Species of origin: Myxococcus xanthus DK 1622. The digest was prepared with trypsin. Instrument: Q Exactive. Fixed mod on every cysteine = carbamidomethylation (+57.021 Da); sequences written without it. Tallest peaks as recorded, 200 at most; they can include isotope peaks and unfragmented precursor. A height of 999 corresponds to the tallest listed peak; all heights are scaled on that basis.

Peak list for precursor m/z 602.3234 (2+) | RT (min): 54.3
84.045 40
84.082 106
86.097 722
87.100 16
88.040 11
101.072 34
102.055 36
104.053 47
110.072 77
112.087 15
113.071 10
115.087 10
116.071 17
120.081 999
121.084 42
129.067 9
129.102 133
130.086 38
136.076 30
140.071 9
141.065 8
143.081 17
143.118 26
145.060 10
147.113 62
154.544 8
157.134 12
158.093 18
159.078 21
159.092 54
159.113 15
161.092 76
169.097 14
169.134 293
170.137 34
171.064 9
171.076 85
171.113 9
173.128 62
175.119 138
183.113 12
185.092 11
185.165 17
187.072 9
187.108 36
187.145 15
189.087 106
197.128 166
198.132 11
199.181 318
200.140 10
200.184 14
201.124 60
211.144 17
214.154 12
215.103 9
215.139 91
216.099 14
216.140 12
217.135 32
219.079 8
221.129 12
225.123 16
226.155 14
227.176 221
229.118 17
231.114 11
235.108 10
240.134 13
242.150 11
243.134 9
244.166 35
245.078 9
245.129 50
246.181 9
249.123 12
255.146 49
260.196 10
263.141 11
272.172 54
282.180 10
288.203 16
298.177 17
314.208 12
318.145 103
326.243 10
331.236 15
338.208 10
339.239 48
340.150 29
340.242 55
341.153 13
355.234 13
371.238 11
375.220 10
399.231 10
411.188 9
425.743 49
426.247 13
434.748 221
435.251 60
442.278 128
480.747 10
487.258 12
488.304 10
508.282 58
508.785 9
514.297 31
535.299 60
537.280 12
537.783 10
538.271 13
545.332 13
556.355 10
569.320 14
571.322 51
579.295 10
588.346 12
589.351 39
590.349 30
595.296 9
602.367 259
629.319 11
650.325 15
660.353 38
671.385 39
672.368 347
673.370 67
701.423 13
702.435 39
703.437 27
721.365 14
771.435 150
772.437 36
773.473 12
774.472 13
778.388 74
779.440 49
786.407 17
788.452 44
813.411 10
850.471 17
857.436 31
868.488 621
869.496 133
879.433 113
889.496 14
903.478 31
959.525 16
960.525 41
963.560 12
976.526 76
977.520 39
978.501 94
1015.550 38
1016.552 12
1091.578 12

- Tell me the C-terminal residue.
  Arginine, symbol R.

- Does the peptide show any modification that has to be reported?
  The answer is no.

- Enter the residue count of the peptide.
  Residue count: 11.

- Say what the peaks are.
  * 175.119 = y1 +R
* 272.172 = y2 +P
* 442.278 = y4 +GL
* 571.322 = y5 +E
* 672.368 = y6 +T
* 771.435 = y7 +V
* 868.488 = y8 +P
* 434.748 = y8²⁺
* 1015.550 = y9 +F
* 508.282 = y9²⁺
* 189.087 = b2 +TS
* 158.093 = y1-NH3
* 255.146 = y2-NH3
* 850.471 = y8-H2O
* 425.743 = y8-H2O²⁺
* 171.076 = b2-H2O
* 318.145 = b3-H2O
* 161.092 = a2
* 143.118 = internal GL-CO
* 159.078 = internal EG-CO
* 169.134 = internal PV-CO
* 171.113 = internal GL
* 173.128 = internal VT-CO
* 183.113 = internal VT-H2O
* 187.072 = internal EG
* 197.128 = internal PV
* 201.124 = internal VT
* 211.144 = internal LP
* 217.135 = internal FP-CO
* 235.108 = internal SF
* 245.129 = internal FP
* 298.177 = internal PVT
* 84.045 = imm E-H2O
* 86.097 = imm L/I
* 102.055 = imm E
* 112.087 = imm R-NH3
* 120.081 = imm F
* 87.100 = imm L/I isotope
* 121.084 = imm F isotope
* 170.137 = internal PV-CO isotope
* 198.132 = internal PV isotope
* 426.247 = y8-H2O²⁺ isotope
* 435.251 = y8²⁺ isotope
* 508.785 = y9²⁺ isotope
* 673.370 = y6 isotope
* 772.437 = y7 isotope
* 869.496 = y8 isotope
* 1016.552 = y9 isotope

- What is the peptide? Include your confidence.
  TSFPVTEGLPR
Est. probability: 99%